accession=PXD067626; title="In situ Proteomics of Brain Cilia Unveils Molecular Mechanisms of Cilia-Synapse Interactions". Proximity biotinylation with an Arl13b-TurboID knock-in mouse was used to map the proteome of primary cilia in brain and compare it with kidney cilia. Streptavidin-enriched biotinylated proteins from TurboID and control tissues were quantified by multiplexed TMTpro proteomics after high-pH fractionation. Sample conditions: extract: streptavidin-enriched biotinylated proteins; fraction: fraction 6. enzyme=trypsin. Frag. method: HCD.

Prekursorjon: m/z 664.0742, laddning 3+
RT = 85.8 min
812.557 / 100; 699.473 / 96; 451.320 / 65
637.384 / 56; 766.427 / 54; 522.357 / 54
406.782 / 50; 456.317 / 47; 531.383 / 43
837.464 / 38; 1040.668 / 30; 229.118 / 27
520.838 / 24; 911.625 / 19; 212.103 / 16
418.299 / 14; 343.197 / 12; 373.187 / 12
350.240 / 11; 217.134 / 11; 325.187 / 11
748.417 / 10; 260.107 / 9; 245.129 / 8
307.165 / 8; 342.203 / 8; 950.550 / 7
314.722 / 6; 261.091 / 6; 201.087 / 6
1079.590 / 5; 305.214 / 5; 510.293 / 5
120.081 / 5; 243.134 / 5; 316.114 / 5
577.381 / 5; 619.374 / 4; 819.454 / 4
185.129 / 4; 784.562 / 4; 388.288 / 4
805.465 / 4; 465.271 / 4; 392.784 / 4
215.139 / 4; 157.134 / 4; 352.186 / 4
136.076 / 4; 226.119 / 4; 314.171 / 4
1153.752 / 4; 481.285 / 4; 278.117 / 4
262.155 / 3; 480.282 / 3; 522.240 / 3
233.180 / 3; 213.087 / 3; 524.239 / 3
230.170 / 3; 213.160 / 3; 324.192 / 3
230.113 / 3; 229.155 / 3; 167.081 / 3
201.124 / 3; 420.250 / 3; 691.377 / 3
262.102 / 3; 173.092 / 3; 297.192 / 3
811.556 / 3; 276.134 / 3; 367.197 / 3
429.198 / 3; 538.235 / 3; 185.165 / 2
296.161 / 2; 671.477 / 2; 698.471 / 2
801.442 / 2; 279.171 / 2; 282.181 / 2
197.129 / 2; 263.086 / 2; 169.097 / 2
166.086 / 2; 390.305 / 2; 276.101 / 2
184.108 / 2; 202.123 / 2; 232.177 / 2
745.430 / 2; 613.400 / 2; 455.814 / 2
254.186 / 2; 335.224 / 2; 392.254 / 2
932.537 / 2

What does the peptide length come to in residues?
Residue count: 13.

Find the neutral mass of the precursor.
1989.201 Da, found by subtracting 1.00728 from the m/z and multiplying the difference by 3.

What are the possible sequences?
{"[TMTpro]-LLPAIVELAEDAK[TMTpro]": "almost certain"}

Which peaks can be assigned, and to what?
451.320 is y1+, 522.357 is y2+, 637.384 is y3+, 766.427 is y4+, 837.464 is y5+, 950.550 is y6+, 1079.590 is y7+, 418.299 is b1+, 531.383 is b2+, 699.473 is b4+, 812.557 is b5+, 911.625 is b6+, 1040.668 is b7+, 1153.752 is b8+, 619.374 is y3-H2O+, 748.417 is y4-H2O+, 819.454 is y5-H2O+, 932.537 is y6-H2O+, 390.305 is a1+, 671.477 is a4+, 784.562 is a5+, 157.134 is int. AI-CO, 169.097 is int. PA, 173.092 is int. AE-CO, 185.129 is int. AI, 185.165 is int. IV-CO, 201.087 is int. AE, 201.124 is int. VE-CO, 213.160 is int. IV, 215.139 is int. EL-CO, 229.118 is int. VE, 243.134 is int. EL, 282.181 is int. LPA, 296.161 is int. ELA-H2O, 314.171 is int. ELA, 316.114 is int. AED, 324.192 is int. IVE-H2O, 342.203 is int. IVE, 429.198 is int. LAED, 510.293 is int. PAIVE, 305.214 is cleaved tag

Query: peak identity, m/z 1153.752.
m/z 1153.752 is b8+: the first 8 residues (LLPAIVEL), charge 1+.